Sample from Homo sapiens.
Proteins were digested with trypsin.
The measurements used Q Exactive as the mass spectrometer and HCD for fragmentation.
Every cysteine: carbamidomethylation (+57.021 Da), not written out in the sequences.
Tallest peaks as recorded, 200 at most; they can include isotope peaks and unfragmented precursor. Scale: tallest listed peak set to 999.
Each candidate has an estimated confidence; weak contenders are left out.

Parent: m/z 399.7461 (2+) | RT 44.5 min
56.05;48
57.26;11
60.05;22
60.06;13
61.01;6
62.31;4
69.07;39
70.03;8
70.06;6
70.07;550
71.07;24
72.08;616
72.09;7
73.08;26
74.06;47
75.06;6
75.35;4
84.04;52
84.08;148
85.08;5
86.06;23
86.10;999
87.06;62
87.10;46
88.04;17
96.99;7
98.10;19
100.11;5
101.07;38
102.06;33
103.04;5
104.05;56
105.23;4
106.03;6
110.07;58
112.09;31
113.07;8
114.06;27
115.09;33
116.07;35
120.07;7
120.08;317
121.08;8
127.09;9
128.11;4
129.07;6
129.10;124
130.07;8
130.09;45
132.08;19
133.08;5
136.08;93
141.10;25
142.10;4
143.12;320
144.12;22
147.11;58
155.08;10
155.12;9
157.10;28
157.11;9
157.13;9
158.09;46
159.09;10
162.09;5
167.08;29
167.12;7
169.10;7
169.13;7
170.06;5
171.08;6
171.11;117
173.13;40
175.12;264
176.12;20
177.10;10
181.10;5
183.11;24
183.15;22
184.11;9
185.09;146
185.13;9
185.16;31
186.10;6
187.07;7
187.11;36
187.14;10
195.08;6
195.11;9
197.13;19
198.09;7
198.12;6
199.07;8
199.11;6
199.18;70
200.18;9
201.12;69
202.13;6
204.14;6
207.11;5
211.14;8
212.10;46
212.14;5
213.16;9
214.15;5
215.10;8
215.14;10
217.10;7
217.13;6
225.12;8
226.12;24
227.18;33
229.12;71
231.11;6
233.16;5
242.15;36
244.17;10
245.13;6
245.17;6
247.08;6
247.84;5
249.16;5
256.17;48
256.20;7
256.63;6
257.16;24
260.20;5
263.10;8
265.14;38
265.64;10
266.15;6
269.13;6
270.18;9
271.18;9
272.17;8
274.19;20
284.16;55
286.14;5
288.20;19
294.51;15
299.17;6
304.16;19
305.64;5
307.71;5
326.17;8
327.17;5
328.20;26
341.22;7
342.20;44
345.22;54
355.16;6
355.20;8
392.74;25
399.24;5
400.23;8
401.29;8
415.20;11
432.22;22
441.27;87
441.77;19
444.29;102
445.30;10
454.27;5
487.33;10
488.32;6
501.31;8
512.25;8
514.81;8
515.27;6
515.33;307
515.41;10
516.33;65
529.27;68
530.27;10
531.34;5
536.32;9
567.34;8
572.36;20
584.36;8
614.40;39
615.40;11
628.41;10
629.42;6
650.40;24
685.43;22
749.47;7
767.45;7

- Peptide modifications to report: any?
  Yes, specifically acetylation on the N-terminus.

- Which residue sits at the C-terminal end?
  Arginine, i.e. R.

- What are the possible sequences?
  (+42.01)-AAVAVAVR
ID confidence: confident

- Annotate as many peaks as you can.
  175.12: y1, 274.19: y2, 345.22: y3, 444.29: y4, 515.33: y5, 614.40: y6, 307.71: y6 2+, 685.43: y7, 114.06: b1, 185.09: b2, 284.16: b3, 355.20: b4, 454.27: b5, 157.11: y1-H2O, 158.09: y1-NH3, 257.16: y2-NH3, 328.20: y3-NH3, 167.08: b2-H2O, 266.15: b3-H2O, 86.06: a1, 157.10: a2, 256.17: a3, 242.15: internal AVA, 270.18: internal VAV, 341.22: internal AVAV, 72.08: immonium V, 112.09: immonium R-NH3, 73.08: immonium V iso1, 176.12: y1 iso1, 186.10: b2 iso1, 445.30: y4 iso1, 516.33: y5 iso1, 615.40: y6 iso1

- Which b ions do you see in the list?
  b1, b2, b3, b4 and b5.

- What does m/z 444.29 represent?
  That's y4 at m/z 444.29, in other words the last 4 residues (VAVR), charge 1+.

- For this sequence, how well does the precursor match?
  The error is +2.1 ppm, given a calculated m/z of 399.7452.